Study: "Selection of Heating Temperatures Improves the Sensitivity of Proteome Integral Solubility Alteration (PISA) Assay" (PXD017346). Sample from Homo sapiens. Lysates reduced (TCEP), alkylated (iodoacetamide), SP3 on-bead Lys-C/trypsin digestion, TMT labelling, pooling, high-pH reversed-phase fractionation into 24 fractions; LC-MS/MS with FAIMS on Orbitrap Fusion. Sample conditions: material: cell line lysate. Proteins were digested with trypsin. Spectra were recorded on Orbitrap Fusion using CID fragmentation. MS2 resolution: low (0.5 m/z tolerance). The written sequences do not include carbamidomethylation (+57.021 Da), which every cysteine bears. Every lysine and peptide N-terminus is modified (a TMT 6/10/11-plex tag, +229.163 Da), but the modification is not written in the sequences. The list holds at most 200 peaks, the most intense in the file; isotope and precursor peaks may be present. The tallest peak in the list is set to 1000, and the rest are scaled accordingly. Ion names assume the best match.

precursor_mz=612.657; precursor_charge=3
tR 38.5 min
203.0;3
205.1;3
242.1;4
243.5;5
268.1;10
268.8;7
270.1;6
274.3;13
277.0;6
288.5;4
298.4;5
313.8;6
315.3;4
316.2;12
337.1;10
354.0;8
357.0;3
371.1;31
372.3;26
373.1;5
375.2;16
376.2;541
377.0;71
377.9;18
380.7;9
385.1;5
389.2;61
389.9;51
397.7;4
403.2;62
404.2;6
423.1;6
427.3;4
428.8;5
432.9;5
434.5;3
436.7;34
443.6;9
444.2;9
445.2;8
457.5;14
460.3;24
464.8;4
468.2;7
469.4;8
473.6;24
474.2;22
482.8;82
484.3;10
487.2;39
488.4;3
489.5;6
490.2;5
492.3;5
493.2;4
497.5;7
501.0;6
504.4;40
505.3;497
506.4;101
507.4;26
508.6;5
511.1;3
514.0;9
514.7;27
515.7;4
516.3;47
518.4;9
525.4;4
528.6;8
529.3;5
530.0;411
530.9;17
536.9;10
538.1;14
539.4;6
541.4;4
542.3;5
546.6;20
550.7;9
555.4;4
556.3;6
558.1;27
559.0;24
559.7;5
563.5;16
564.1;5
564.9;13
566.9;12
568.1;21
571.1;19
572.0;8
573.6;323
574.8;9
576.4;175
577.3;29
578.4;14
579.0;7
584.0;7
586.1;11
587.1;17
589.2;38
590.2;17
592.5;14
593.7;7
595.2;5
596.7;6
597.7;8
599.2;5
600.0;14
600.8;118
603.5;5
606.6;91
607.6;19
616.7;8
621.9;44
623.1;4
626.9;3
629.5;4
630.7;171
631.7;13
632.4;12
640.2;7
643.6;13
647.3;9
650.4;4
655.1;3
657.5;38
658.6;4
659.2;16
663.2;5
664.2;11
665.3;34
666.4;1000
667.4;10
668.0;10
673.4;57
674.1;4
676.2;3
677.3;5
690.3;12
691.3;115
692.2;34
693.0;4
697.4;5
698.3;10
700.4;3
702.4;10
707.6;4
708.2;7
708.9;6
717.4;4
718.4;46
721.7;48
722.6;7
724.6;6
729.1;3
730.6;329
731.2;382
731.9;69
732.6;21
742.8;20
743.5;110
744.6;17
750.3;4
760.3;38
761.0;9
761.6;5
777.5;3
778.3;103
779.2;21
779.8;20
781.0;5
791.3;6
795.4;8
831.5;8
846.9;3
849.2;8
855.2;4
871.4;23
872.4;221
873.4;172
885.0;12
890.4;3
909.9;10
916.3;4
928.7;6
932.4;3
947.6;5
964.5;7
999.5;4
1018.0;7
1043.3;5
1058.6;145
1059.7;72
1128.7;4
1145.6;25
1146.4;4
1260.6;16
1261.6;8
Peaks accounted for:
376.2	y1
377.0	y1 M+1
389.9	y5++
436.7	b5++
482.8	y6++
487.2	y2-H2O
488.4	y2-H2O M+1
505.3	y2
506.4	y2 M+1
530.0	b6++
573.6	b7++
576.4	y3
577.3	y3 M+1
606.6	precursor-H2O+++
621.9	b8-H2O++
630.7	b8++
666.4	b9++
673.4	y4-H2O
691.3	y4
692.2	y4 M+1
731.2	b10++
743.5	b4
744.6	b4 M+1
778.3	y5
779.2	y5 M+1
872.4	b5
1058.6	b6
1059.7	b6 M+1
1145.6	b7
Likeliest peptide: DVWLEWSDAEK (99%)
Formula: C79[13C]8H128N16[15N]2O25; Theoretical neutral mass: 1834.9507 Da; Explained intensity: 66%; Bonds covered: 7 of 10; Protein match: ATP-dependent RNA helicase DHX29 (DHX29, Q7Z478); Species: Homo sapiens; Measured neutral mass: 1834.949 Da; Order taken from the database: D1-L4